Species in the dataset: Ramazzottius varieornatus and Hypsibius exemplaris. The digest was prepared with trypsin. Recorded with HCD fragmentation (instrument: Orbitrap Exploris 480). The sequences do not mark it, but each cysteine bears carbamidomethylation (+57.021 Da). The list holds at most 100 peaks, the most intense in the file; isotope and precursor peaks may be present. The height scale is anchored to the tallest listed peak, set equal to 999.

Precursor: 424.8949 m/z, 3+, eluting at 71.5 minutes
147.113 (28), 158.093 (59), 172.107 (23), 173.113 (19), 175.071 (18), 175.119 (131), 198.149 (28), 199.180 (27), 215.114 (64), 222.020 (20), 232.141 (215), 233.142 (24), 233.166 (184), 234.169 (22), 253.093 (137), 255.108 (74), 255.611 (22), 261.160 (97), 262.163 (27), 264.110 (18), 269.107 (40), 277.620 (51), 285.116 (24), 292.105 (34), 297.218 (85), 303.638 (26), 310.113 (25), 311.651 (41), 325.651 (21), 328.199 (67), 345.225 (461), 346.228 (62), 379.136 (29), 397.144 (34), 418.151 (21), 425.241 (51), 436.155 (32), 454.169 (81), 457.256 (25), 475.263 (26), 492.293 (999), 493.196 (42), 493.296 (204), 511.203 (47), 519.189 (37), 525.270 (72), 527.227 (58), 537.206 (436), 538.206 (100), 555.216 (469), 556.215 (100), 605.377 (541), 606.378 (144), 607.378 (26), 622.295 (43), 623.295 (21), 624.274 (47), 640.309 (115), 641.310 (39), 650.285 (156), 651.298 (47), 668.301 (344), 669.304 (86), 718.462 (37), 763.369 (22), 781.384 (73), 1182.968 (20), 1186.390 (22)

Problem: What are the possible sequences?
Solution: HDGSGTILFLGR
Conf.: high

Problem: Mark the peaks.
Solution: y(1) at 175.119, y(2) at 232.141, y(3) at 345.225, y(4) at 492.293, y(5) at 605.377, y(6) at 718.462, b(2) at 253.093, b(3) at 310.113, b(4) at 397.144, b(5) at 454.169, b(6) at 555.216, b(7) at 668.301, b(8) at 781.384, y(1)-NH3 at 158.093, y(2)-NH3 at 215.114, y(3)-NH3 at 328.199, y(4)-NH3 at 475.263, b(3)-H2O at 292.105, b(4)-H2O at 379.136, b(5)-H2O at 436.155, b(6)-H2O at 537.206, b(6)-H2O++ at 269.107, b(7)-H2O at 650.285, b(7)-H2O++ at 325.651, b(8)-H2O at 763.369, a(7) at 640.309, LF-CO internal at 233.166, LF internal at 261.160, y(2) M+1 at 233.142, LF-CO internal M+1 at 234.169, LF internal M+1 at 262.163, y(3) M+1 at 346.228, y(4) M+1 at 493.296, b(6)-H2O M+1 at 538.206, b(6) M+1 at 556.215, y(5) M+1 at 606.378, y(5) M+2 at 607.378, a(7) M+1 at 641.310, b(7) M+1 at 669.304

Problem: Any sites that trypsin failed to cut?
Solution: None were missed.